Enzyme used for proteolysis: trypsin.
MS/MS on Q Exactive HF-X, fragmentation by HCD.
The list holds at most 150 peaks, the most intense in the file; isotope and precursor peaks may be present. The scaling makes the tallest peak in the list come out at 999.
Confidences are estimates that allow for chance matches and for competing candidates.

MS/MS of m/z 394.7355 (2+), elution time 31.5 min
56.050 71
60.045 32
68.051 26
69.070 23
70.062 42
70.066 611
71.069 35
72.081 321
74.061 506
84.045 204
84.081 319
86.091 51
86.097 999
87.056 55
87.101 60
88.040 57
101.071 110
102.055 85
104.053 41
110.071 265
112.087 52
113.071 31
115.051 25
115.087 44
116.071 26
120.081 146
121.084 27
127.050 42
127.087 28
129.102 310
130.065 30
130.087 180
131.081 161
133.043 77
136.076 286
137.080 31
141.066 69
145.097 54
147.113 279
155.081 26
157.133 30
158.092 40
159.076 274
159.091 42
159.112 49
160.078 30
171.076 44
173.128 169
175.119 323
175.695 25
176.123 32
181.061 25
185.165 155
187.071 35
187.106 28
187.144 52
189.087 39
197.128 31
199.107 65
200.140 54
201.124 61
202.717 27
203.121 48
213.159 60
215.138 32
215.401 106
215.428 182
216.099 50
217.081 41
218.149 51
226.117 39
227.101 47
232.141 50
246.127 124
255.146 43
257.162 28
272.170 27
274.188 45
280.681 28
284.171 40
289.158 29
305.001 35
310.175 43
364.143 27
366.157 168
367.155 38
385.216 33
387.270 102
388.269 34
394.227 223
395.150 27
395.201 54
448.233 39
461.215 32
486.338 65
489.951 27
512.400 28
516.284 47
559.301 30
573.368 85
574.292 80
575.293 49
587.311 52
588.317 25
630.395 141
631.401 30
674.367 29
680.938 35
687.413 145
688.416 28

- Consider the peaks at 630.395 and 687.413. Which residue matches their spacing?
  The gap comes to 57.018. The residue that fits is glycine (G), residue mass 57.021.

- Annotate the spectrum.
  175.119 = y1+ +R, 274.188 = y2+ +V, 387.270 = y3+ +L, 486.338 = y4+ +V, 573.368 = y5+ +S, 630.395 = y6+ +G, 687.413 = y7+ +G, 159.076 = b2+ +TG, 216.099 = b3+ +G, 158.092 = y1-NH3+, 257.162 = y2-NH3+, 141.066 = b2-H2O+, 74.061 = a1+, 131.081 = a2+, 60.045 = S immonium, 72.081 = V immonium, 86.097 = L/I immonium, 112.087 = R-NH3 immonium, 87.101 = L/I immonium 13C, 160.078 = b2+ 13C, 176.123 = y1+ 13C, 388.269 = y3+ 13C, 631.401 = y6+ 13C, 688.416 = y7+ 13C

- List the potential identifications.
  TGGSVLVR, 0.99

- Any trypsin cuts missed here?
  None were missed.

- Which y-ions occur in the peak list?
  y1, y2, y3, y4, y5, y6 and y7.

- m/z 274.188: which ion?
  The signal at m/z 274.188 is annotated y2+: the last 2 residues (VR), charge 1+.

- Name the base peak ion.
  Ion: L/I immonium. m/z: 86.097. Corresponds to the immonium ion of leucine or isoleucine.